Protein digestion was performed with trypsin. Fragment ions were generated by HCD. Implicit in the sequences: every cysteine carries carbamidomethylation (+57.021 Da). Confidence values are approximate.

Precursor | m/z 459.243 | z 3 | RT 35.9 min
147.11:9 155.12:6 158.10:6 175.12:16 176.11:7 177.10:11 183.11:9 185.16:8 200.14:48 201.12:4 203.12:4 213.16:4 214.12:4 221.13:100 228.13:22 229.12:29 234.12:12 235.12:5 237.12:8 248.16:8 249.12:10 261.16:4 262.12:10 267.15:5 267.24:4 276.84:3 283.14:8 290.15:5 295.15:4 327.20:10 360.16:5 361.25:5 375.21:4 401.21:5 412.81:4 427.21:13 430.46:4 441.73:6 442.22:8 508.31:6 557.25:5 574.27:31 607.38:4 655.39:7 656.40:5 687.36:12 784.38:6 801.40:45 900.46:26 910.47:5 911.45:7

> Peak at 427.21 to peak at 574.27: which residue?
The residue matching the gap of 147.06 is phenylalanine (F), residue mass 147.07.

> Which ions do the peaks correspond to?
175.12  y1 +R
290.15  y2 +D
427.21  y3 +H
574.27  y4 +F
687.36  y5 +I
801.40  y6 +N
401.21  y6++
900.46  y7 +V
249.12  b2 +TF
557.25  y4-NH3
784.38  y6-NH3
442.22  y7-NH3++
221.13  a2
185.16  int LV-CO
200.14  int NL-CO
213.16  int LV
214.12  int VN
228.13  int NL
234.12  int FN-CO
261.16  int IF
262.12  int FN
327.20  int NLV
375.21  int FNL

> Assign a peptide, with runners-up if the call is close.
#1 TFNLVNIFHDR (99%)